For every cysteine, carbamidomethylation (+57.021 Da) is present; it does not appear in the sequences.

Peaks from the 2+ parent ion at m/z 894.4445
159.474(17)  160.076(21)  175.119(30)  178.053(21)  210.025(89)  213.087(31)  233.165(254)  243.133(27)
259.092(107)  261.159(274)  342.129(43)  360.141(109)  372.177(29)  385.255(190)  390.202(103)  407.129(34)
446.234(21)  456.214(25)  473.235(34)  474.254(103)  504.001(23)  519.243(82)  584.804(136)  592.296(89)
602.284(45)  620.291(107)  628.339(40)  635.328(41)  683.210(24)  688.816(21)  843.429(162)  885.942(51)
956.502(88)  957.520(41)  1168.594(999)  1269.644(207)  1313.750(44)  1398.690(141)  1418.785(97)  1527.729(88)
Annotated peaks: {"175.12": "y1", "385.26": "y3", "628.34": "y5", "843.43": "y7", "1168.59": "y10", "584.80": "y10²⁺", "1269.64": "y11", "635.33": "y11²⁺", "1398.69": "y12", "1527.73": "y13", "261.16": "b2", "390.20": "b3", "519.24": "b4", "620.29": "b5", "602.28": "b5-H2O", "233.17": "a2", "592.30": "a5", "213.09": "int(PD)", "243.13": "int(LE)", "259.09": "int(EE)", "342.13": "int(EET-H2O)", "360.14": "int(EET)", "372.18": "int(LEE)"}
Ranked matches:
1. FLEETPDLSQQDPIR	high, 99%
PTMs: none
Precursor error: +0.4 ppm
Matched intensity: 82%
Cleavages seen: 8 of 14
Species: Synechocystis sp.
Observed mass: 1786.874 Da
Peptide ends: one end was not made by the enzyme
Order not fixed by the main ion series: F1-L2, P6-L8, S9-Q10, Q11-D12, P13-I14

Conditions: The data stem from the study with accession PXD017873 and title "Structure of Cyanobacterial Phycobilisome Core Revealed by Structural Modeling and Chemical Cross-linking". Sample source (organism): Synechocystis sp. PCC 6803 substr. GT-S. Experimental condition: treatment: BS3 chemical cross-linking. Digestion was done with trypsin. Spectra from Q Exactive HF.